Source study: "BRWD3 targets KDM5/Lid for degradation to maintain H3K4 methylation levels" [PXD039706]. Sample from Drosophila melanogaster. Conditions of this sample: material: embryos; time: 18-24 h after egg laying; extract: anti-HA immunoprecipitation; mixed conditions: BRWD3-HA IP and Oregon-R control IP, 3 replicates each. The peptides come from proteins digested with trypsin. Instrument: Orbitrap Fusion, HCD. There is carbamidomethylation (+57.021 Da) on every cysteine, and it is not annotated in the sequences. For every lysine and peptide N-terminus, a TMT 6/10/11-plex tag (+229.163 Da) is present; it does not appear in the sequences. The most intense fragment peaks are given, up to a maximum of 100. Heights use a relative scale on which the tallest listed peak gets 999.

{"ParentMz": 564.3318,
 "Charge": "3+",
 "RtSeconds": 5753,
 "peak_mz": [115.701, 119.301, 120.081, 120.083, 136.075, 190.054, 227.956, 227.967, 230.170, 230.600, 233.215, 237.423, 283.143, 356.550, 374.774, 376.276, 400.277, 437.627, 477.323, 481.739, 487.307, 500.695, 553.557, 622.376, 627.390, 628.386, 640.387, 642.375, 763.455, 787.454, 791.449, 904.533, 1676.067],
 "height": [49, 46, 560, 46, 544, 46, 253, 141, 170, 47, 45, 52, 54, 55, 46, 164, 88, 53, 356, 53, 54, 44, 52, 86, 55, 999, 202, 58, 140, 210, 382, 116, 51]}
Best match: GIIDYIFYTK
Reliability: near certain
Chemical formula: C77[13C]8H129N13[15N]2O20
Theoretical neutral mass: 1689.9747 Da
Precursor error: -0.7 ppm
Matched intensity: 76%
Source protein: poly(A)-specific ribonuclease (twin, Q8IMX1)
Protein's organism: Drosophila melanogaster
Observed mass: 1689.974 Da
Residues the ladder does not order: G1-I2, I3-D4
Identified fragments:
  120.081 imm(F)
  136.075 imm(Y)
  230.170 cleaved tag
  376.276 y1
  400.277 b2
  477.323 y2
  622.376 y3-H2O
  628.386 b4
  640.387 y3
  763.455 a5
  787.454 y4
  791.449 b5
  904.533 b6